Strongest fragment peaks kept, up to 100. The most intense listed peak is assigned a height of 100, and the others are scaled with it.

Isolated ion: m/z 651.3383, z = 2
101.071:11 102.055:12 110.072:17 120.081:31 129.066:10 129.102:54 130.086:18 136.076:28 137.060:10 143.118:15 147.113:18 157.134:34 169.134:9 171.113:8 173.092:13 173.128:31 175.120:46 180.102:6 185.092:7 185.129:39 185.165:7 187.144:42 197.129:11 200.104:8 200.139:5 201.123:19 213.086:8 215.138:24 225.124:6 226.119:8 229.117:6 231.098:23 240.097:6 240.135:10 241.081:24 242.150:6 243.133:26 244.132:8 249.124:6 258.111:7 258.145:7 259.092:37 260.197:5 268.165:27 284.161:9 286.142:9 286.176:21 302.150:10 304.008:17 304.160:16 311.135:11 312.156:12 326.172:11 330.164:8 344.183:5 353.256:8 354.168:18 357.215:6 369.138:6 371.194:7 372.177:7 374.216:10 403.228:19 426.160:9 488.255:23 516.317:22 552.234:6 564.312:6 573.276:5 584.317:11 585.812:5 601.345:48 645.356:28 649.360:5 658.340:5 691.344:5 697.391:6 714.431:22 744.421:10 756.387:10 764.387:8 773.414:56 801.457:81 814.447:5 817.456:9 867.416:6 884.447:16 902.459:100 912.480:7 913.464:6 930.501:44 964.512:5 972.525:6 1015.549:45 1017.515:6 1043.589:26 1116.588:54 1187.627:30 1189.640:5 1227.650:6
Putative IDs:
1) EELESILNAQR	high
Modifications: none | Monoisotopic mass: 1300.6623 Da | Intensity explained: 28% | Backbone bonds with an ion: 8 of 10 | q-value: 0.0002 | Protein: CRISPR-associated endonuclease Cas9 (csn1, A0ABN0BEA2) | Location: 213-223 | Taxon: Helicobacter cinaedi | Measured neutral mass: 1300.662 Da | Stretches of unproven order: A9-Q10
Labelled peaks:
175.120	y(1)+
374.216	y(3)+
488.255	y(4)+
601.345	y(5)+
714.431	y(6)+
801.457	y(7)+
930.501	y(8)+
1043.589	y(9)+
259.092	b(2)+
372.177	b(3)+
584.317	y(5)-NH3+
697.391	y(6)-NH3+
912.480	y(8)-H2O+
913.464	y(8)-NH3+
241.081	b(2)-H2O+
354.168	b(3)-H2O+
102.055	a(1)+
231.098	a(2)+
344.183	a(3)+
312.156	internal-LES-H2O
330.164	internal-LES
101.071	imm(Q)
Probable co-eluting peptide: IATLEQELVER [z=2] - b(2)+ 185.129, b(3)+ 286.176, y(2)+ 304.160, y(3)+ 403.228, y(4)+ 516.317, y(5)+ 645.356, y(6)+ 773.414, y(7)+ 902.459, y(8)+ 1015.549, y(9)+ 1116.588, y(10)+ 1187.627

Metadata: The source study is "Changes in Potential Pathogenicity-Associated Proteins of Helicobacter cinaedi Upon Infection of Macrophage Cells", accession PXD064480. The sample derives from Helicobacter cinaedi CCUG 18818 = ATCC BAA-847. Recorded for this sample: strain: ATCC BAA-847. The protease here was trypsin. Source instrument: Q Exactive HF.